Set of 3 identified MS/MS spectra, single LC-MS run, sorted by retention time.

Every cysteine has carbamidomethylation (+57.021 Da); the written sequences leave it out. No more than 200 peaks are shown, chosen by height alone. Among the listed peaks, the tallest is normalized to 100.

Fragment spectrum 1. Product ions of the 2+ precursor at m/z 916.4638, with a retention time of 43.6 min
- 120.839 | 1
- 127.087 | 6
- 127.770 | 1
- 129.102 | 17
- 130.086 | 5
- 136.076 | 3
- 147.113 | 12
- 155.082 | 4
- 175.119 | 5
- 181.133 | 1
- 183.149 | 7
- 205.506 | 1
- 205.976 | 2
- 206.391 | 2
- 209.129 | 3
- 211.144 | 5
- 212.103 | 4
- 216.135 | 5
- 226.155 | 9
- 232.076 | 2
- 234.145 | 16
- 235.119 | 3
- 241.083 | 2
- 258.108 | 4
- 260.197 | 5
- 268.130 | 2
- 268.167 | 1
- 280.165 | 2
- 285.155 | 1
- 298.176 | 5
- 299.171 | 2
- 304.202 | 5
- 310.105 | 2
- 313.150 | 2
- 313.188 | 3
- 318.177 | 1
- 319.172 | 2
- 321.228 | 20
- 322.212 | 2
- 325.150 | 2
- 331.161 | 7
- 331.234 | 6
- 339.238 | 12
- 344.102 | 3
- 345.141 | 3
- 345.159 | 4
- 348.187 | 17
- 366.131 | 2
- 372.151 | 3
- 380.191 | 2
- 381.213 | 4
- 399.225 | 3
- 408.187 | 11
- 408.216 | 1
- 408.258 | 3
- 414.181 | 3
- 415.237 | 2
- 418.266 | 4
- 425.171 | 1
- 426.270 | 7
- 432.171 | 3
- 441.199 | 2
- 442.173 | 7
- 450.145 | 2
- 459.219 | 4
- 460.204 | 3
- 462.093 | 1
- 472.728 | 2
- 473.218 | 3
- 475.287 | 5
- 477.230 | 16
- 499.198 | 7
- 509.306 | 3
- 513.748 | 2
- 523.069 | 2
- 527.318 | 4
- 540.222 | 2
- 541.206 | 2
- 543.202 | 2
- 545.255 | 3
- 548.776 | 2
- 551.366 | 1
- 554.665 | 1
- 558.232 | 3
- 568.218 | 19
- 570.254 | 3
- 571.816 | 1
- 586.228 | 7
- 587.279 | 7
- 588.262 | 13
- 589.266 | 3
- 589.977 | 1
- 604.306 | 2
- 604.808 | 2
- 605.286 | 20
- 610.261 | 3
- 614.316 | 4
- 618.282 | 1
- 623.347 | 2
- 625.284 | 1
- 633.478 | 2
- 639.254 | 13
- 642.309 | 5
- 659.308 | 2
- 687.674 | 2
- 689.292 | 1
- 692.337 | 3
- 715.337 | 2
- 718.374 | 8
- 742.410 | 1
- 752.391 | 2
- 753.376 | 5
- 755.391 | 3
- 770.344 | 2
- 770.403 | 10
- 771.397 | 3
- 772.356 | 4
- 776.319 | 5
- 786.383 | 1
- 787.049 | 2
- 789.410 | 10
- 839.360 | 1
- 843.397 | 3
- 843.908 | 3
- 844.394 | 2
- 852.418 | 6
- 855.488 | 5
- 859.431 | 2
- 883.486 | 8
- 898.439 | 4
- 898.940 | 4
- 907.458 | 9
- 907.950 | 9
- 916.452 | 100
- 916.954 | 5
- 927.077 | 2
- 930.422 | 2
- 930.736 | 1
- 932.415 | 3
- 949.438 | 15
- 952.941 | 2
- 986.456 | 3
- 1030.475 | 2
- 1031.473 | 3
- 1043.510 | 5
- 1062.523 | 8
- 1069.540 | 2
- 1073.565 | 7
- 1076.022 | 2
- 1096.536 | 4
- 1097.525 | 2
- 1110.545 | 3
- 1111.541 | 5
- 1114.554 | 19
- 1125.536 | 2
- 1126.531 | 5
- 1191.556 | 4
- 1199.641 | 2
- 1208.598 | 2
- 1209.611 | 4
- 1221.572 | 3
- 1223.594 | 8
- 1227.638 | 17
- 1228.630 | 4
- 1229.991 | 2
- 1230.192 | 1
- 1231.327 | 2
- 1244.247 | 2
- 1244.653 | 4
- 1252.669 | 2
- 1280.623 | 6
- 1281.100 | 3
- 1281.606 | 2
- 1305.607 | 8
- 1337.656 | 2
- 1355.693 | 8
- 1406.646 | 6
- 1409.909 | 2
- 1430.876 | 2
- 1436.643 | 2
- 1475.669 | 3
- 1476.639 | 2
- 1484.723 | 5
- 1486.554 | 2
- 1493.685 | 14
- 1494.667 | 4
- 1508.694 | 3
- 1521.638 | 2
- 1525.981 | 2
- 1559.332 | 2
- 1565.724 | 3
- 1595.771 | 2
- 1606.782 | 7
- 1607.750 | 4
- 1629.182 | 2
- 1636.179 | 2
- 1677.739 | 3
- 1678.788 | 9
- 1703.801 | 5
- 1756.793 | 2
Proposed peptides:
- KPLSTNEICAIQENSK (firm)
Chemical formula: C76H130N22O28S | Calculated mass: 1830.9146 Da
Annotation: 129.102 = y1-H2O | 130.086 = y1-NH3 | 147.113 = y1 | 183.149 = int PL-CO | 209.129 = b2-NH3 | 211.144 = int PL | 216.135 = y2-H2O | 226.155 = b2 | 232.076 = int CA | 234.145 = y2 | 258.108 = int QE | 280.165 = int PLS-H2O | 298.176 = int PLS | 313.188 = int AIQ | 321.228 = b3-H2O | 322.212 = b3-NH3 | 331.161 = y3-NH3 | 339.238 = b3 | 345.141 = int TNE | 345.159 = int ICA | 348.187 = y3 | 372.151 = int QEN | 399.225 = int PLST | 408.258 = b4-H2O | 426.270 = b4 | 432.171 = int STNE | 459.219 = y4-H2O | 460.204 = y4-NH3 | 473.218 = int CAIQ | 477.230 = y4 | 509.306 = b5-H2O | 513.748 = b9-NH3++ | 527.318 = b5 | 548.776 = b10-H2O++ | 587.279 = y5-H2O | 588.262 = y5-NH3 | 589.266 = y5-NH3 M+1 | 605.286 = y5 | 614.316 = b11++ | 623.347 = b6-H2O | 642.309 = int PLSTNE | 718.374 = y6 | 742.410 = a7 | 752.391 = b7-H2O | 753.376 = b7-NH3 | 770.403 = b7 | 771.397 = y7-H2O | 789.410 = y7 | 852.418 = y15++ | 855.488 = a8 | 883.486 = b8 | 907.458 = p-H2O++ | 932.415 = y8-NH3 | 949.438 = y8 | 1043.510 = b9 | 1062.523 = y9 | 1096.536 = b10-H2O | 1097.525 = b10-NH3 | 1114.554 = b10 | 1191.556 = y10 | 1199.641 = a11 | 1227.638 = b11 | 1305.607 = y11 | 1355.693 = b12 | 1406.646 = y12 | 1475.669 = y13-H2O | 1493.685 = y13 | 1606.782 = y14

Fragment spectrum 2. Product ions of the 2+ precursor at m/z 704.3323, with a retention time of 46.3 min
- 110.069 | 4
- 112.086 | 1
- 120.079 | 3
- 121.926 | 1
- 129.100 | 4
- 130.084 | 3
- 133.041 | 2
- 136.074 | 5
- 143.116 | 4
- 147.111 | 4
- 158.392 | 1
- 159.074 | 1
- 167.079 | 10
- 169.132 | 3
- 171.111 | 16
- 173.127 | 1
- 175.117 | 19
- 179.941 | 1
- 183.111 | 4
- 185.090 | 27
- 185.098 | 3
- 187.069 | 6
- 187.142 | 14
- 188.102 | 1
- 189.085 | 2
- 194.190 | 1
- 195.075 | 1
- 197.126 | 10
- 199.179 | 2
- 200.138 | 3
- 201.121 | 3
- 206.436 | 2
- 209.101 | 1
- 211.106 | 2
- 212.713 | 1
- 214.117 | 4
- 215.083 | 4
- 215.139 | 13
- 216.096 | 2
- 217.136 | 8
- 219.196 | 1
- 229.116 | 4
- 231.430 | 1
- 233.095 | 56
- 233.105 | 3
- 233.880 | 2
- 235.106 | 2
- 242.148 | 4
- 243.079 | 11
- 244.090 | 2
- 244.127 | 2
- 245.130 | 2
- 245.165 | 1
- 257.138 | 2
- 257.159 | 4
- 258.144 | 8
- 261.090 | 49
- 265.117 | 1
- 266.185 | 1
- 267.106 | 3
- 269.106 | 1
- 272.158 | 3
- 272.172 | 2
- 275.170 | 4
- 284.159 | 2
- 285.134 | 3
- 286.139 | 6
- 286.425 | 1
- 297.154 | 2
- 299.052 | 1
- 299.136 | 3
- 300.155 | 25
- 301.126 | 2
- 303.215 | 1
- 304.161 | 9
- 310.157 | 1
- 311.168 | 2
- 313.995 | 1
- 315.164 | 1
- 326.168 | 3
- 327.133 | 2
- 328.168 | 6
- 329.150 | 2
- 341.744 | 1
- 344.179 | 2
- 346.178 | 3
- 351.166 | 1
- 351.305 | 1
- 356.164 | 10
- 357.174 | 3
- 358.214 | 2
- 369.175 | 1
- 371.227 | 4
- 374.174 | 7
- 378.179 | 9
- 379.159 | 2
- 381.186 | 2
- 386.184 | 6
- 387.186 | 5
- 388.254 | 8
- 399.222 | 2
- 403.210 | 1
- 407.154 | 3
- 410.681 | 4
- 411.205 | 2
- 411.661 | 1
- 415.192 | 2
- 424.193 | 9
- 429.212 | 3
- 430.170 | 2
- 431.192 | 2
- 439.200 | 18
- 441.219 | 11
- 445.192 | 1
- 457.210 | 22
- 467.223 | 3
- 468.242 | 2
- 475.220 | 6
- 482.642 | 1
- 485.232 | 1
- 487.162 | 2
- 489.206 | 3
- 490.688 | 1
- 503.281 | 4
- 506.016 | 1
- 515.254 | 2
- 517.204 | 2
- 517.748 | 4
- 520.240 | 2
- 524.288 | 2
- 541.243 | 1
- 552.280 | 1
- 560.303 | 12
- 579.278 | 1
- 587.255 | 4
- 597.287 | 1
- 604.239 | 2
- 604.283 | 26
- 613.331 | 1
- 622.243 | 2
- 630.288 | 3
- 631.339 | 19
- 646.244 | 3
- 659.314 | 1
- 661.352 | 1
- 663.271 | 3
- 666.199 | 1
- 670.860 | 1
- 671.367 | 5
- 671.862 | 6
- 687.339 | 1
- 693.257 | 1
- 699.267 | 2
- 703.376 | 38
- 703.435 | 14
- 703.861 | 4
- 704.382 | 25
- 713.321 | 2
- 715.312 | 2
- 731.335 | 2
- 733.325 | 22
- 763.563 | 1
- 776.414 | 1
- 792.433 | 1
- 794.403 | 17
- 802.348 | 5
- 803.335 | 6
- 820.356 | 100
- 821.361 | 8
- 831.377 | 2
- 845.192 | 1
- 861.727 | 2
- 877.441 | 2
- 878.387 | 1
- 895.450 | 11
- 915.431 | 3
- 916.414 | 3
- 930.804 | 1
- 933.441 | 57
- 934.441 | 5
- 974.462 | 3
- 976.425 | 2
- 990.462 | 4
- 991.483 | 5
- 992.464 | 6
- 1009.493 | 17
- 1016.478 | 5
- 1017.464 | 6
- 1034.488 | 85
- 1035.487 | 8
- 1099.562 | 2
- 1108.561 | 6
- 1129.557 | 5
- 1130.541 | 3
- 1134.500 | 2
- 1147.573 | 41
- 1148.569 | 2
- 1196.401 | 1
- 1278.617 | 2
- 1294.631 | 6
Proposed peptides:
- EMLTLSEYHER (firm)
Chemical formula: C60H94N16O21S | Calculated mass: 1406.6500 Da
Annotation: 110.069 = immonium H | 112.086 = immonium R-NH3 | 136.074 = immonium Y | 173.127 = int LS-CO | 175.117 = y1 | 183.111 = int LS-H2O | 187.142 = int LT-CO | 197.126 = int LT-H2O | 201.121 = int LS | 215.139 = int LT | 217.136 = int ML-CO | 233.095 = a2 | 243.079 = b2-H2O | 245.130 = int ML | 261.090 = b2 | 267.106 = int HE | 301.126 = int YH | 304.161 = y2 | 346.178 = a3 | 356.164 = b3-H2O | 374.174 = b3 | 410.681 = y6++ | 424.193 = y3-NH3 | 430.170 = int EYH | 441.219 = y3 | 457.210 = b4-H2O | 467.223 = y7++ | 475.220 = b4 | 517.204 = int SEYH | 517.748 = y8++ | 587.255 = y4-NH3 | 604.283 = y4 | 715.312 = y5-H2O | 733.325 = y5 | 802.348 = y6-H2O | 803.335 = y6-NH3 | 820.356 = y6 | 821.361 = y6 M+1 | 915.431 = y7-H2O | 916.414 = y7-NH3 | 933.441 = y7 | 934.441 = y7 M+1 | 1016.478 = y8-H2O | 1017.464 = y8-NH3 | 1034.488 = y8 | 1035.487 = y8 M+1 | 1129.557 = y9-H2O | 1130.541 = y9-NH3 | 1147.573 = y9 | 1148.569 = y9 M+1 | 1278.617 = y10

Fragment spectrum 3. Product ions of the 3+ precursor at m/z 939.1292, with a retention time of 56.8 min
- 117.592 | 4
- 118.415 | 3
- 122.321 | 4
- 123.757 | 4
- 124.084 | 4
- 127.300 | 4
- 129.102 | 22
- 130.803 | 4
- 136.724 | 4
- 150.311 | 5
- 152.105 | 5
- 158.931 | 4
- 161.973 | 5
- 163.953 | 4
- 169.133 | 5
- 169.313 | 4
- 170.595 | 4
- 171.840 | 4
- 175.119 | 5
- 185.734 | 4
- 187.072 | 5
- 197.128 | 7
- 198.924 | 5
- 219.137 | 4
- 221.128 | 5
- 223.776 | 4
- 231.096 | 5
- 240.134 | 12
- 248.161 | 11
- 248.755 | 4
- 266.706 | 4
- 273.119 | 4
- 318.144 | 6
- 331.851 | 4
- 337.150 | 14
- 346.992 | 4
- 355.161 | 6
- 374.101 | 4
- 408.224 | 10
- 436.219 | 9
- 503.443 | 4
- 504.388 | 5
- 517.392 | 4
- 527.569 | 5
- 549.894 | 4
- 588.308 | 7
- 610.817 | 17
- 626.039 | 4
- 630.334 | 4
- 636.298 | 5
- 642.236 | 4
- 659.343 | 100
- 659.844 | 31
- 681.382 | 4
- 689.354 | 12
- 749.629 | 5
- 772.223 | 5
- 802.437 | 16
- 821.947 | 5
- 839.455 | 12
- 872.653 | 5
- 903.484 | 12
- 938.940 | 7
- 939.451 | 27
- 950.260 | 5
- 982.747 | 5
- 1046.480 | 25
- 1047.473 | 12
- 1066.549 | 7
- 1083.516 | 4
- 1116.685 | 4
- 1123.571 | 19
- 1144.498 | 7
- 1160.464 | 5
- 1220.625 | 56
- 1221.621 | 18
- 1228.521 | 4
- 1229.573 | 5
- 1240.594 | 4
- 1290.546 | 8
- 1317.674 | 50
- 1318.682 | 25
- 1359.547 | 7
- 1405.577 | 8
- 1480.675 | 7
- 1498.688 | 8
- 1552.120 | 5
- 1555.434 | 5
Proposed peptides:
- EEGGEGTPVKQDLSAPPGYTLTENVAR (good)
Chemical formula: C120H191N33O45 | Calculated mass: 2814.3672 Da
Annotation: 169.133 = int PV-CO | 175.119 = y1 | 187.072 = int EG | 197.128 = int PV | 231.096 = a2 | 318.144 = int PGY | 588.308 = y5 | 610.817 = y11++ | 642.236 = b7-H2O | 659.343 = y12++ | 659.844 = y12++ M+1 | 689.354 = y6 | 802.437 = y7 | 903.484 = y8 | 1066.549 = y9 | 1123.571 = y10 | 1220.625 = y11 | 1221.621 = y11 M+1 | 1317.674 = y12 | 1318.682 = y12 M+1 | 1480.675 = b15-H2O | 1498.688 = b15

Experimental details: The sample was prepared from Homo sapiens. Sample details: clinical group: histologically normal; time: adult; material: testis; extract: basic reversed-phase peptide fractionation; method: basic reversed-phase fractionation, LTQ Orbitrap Elite; fraction: 02. Proteins were proteolysed with trypsin. Method used for fragmentation: HCD.